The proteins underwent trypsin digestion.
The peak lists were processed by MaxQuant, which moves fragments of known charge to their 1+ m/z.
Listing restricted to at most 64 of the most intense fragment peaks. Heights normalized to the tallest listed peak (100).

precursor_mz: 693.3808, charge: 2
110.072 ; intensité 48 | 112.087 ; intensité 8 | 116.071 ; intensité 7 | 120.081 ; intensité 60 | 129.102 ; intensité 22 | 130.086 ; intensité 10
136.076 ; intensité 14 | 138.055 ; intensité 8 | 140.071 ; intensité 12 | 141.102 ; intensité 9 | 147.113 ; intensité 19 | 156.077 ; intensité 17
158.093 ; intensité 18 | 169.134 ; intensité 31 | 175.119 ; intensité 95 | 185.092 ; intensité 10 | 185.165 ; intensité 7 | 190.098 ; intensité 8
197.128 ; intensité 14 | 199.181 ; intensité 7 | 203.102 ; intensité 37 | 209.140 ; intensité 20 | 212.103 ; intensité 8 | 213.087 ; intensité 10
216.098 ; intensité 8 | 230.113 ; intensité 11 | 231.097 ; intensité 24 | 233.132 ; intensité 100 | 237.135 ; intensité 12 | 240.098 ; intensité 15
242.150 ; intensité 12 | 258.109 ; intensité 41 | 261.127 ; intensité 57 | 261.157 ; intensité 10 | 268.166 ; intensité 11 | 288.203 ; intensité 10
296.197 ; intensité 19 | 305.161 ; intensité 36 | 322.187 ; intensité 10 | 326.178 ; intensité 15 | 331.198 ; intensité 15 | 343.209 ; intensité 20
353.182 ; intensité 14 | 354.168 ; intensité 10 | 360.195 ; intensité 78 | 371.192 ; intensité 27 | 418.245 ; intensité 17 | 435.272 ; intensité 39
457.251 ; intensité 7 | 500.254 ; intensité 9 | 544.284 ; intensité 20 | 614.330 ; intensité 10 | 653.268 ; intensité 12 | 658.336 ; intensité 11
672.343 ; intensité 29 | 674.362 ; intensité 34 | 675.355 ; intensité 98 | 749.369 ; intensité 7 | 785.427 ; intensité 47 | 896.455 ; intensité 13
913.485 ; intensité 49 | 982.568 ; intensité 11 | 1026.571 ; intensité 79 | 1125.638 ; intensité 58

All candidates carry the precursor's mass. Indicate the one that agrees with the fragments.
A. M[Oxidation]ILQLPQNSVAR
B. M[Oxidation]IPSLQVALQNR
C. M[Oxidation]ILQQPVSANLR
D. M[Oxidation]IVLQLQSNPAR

D, sequence M[Oxidation]IVLQLQSNPAR. Per candidate, the matched b and y ions number 4 for A, 4 for B, 5 for C and 11 for D.

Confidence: almost certain
Annotation: 112.087 (imm. R-NH3); 158.093 (y(1)-NH3); 175.119 (y(1)); 197.128 (b(2)-CH4SO); 212.103 (internal-NP); 216.098 (internal-QS); 233.132 (a(2)); 242.150 (internal-LQ); 261.127 (b(2)); 296.197 (b(3)-CH4SO); 343.209 (y(3)); 360.195 (b(3)); 457.251 (y(4)); 544.284 (y(5)); 672.343 (y(6)); 785.427 (y(7)); 896.455 (y(8)-NH3); 913.485 (y(8)); 1026.571 (y(9)); 1125.638 (y(10))